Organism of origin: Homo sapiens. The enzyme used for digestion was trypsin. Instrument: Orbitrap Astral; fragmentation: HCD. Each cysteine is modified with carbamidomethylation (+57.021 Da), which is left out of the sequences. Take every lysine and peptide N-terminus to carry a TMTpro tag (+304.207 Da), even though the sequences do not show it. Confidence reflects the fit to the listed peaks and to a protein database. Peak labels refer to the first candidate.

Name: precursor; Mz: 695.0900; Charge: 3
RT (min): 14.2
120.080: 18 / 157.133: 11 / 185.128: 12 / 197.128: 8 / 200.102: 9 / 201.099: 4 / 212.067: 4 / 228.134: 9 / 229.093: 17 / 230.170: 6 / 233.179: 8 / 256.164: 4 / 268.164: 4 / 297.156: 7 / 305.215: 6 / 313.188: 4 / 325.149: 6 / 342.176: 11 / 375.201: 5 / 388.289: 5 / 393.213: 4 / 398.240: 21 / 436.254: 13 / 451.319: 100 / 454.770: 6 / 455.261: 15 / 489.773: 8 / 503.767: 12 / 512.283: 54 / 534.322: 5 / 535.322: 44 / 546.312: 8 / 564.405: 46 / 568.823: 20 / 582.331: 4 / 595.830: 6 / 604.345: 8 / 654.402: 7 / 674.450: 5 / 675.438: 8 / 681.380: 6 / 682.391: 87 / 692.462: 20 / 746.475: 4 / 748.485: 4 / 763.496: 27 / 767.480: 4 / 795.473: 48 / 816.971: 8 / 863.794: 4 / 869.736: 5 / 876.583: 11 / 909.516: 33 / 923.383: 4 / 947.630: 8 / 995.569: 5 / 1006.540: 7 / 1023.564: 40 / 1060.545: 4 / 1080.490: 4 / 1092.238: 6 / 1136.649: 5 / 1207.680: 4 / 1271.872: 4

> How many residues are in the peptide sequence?
13 residues in total.

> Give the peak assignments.
y1 451.319
y2 564.405
y3 692.462
y4 763.496
y5 876.583
y6 947.630
b1 436.254
b2 535.322
b3 682.391
b4 795.473
b5 909.516
b6 1023.564
b7 1136.649
b8 1207.680
y3-H2O 674.450
y3-NH3 675.438
y4-NH3 746.475
b6-NH3 1006.540
a3 654.402
a4 767.480
a6 995.569
int(IA-CO) 157.133
int(IA) 185.128
int(AQ) 200.102
int(NN-CO) 201.099
int(IN) 228.134
int(NN) 229.093
int(ALA) 256.164
int(LAQ) 313.188
int(INN) 342.176
int(FIN) 375.201
int(INNI) 455.261
Imm-F 120.080
tag ion 305.215

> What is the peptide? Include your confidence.
MVFINNIALAQIK (99%)

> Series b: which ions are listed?
b1, b2, b3, b4, b5, b6, b7 and b8.

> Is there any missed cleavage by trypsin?
No missed cleavages.

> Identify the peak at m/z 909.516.
The signal at m/z 909.516 corresponds to b5, namely the first 5 residues (MVFIN), charge 1+.